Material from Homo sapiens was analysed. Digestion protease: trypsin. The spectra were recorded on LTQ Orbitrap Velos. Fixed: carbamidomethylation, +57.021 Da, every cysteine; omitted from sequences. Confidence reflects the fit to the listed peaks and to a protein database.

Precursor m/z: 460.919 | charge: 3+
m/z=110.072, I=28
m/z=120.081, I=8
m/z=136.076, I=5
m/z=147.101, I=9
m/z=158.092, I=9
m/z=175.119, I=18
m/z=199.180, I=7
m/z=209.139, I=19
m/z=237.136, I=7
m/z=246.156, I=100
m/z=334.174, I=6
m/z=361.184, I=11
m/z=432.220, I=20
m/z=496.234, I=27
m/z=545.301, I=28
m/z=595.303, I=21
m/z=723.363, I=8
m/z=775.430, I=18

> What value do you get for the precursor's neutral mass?
1379.735 Da, i.e. (m/z − 1.00728) × 3.

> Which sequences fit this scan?
1) HVGMAVAGLLADAR [very strong]

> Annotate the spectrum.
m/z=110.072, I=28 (immonium H)
m/z=120.081, I=8 (?)
m/z=136.076, I=5 (?)
m/z=147.101, I=9 (?)
m/z=158.092, I=9 (y1-NH3)
m/z=175.119, I=18 (y1)
m/z=199.180, I=7 (?)
m/z=209.139, I=19 (a2)
m/z=237.136, I=7 (b2)
m/z=246.156, I=100 (y2)
m/z=334.174, I=6 (?)
m/z=361.184, I=11 (y3)
m/z=432.220, I=20 (y4)
m/z=496.234, I=27 (b5)
m/z=545.301, I=28 (y5)
m/z=595.303, I=21 (b6)
m/z=723.363, I=8 (b8)
m/z=775.430, I=18 (?)

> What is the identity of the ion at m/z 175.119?
Peak at m/z 175.119, assigned y1: the last residue (R), charge 1+.